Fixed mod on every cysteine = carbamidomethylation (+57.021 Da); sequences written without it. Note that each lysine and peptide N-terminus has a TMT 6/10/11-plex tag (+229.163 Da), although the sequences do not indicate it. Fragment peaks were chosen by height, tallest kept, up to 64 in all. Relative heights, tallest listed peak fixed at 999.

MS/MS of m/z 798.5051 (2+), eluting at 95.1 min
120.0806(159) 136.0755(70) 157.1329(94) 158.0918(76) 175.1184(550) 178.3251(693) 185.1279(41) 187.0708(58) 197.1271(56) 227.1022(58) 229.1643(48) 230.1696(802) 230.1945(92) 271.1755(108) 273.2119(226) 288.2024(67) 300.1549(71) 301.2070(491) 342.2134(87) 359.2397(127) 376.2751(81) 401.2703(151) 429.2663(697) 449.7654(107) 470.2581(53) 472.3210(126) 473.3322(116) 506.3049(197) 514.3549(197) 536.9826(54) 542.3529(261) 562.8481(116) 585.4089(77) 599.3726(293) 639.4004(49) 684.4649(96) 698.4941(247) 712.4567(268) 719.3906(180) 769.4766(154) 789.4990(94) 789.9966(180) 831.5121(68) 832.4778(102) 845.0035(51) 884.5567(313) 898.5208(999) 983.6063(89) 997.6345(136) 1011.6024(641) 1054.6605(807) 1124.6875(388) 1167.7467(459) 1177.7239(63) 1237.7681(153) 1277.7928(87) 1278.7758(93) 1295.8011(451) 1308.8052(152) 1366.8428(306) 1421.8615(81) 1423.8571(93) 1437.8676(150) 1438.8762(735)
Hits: {"AQLGLGEIILAIR": "secure"}
Calculated monoisotopic mass: 1594.9973 Da
Precursor error: -1.0 ppm
Share of listed intensity explained: 74%
Cleavages seen: 12 of 12
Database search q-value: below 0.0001
Order not shown by the fragments: none
Peak identities: LA-CO internal = 157.1329 | y1-NH3+ = 158.0918 | y1+ = 175.1184 | LA internal = 185.1279 | GE internal = 187.0708 | tag ion = 230.1696 | y2-NH3+ = 271.1755 | a1+ = 273.2119 | y2+ = 288.2024 | LGE internal = 300.1549 | b1+ = 301.2070 | y3-NH3+ = 342.2134 | y3+ = 359.2397 | a2+ = 401.2703 | b2+ = 429.2663 | y4+ = 472.3210 | a3+ = 514.3549 | b3+ = 542.3529 | y5+ = 585.4089 | b4+ = 599.3726 | y12-H2O++ = 639.4004 | a5+ = 684.4649 | y6+ = 698.4941 | b5+ = 712.4567 | b6+ = 769.4766 | parent-H2O++ = 789.4990 | parent-NH3++ = 789.9966 | y8+ = 884.5567 | b7+ = 898.5208 | a8+ = 983.6063 | y9+ = 997.6345 | b8+ = 1011.6024 | y10+ = 1054.6605 | b9+ = 1124.6875 | y11+ = 1167.7467 | b10+ = 1237.7681 | y12-H2O+ = 1277.7928 | y12-NH3+ = 1278.7758 | y12+ = 1295.8011 | b11+ = 1308.8052

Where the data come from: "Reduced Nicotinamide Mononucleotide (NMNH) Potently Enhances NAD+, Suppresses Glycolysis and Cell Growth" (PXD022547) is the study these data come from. Species: Homo sapiens. Experimental condition: material: cultured cells. The sample was digested using trypsin. Instrument used: Orbitrap Fusion Lumos. Fragmentation used: HCD.